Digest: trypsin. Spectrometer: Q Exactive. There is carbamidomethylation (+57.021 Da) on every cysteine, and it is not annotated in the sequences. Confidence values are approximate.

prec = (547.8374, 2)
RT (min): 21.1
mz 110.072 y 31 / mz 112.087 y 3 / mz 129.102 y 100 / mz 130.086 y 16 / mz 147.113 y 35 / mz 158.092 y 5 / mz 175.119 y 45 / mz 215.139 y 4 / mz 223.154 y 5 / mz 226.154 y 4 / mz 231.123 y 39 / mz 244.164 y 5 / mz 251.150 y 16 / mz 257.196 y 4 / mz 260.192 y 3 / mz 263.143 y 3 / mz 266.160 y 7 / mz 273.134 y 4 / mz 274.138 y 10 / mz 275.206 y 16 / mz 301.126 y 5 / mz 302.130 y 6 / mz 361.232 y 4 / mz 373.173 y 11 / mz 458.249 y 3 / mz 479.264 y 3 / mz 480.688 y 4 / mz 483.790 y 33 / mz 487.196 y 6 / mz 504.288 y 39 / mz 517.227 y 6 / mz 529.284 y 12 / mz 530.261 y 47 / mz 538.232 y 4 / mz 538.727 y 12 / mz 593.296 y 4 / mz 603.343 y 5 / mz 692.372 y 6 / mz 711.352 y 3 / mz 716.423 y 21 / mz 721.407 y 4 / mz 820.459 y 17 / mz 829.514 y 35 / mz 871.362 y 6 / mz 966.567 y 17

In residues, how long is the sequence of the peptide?
It has 9 residues.

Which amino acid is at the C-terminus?
K, lysine.

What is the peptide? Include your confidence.
KHLIDNVKK (0.99)

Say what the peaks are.
imm(H) 110.072, y1-H2O 129.102, y1-NH3 130.086, y1 147.113, y2-H2O 257.196, b2 266.160, y2 275.206, b3-H2O 361.232, y8²⁺ 483.790, y5 603.343, y6 716.423, b6 721.407, b7 820.459, y7 829.514, y8 966.567

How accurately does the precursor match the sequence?
The mass error is -0.5 ppm, as the calculated m/z is 547.8377.

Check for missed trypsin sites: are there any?
After K1 and K8; 2 in total.

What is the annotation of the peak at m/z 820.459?
mz=820.459; ion=b7; description=the first 7 residues (KHLIDNV), charge 1+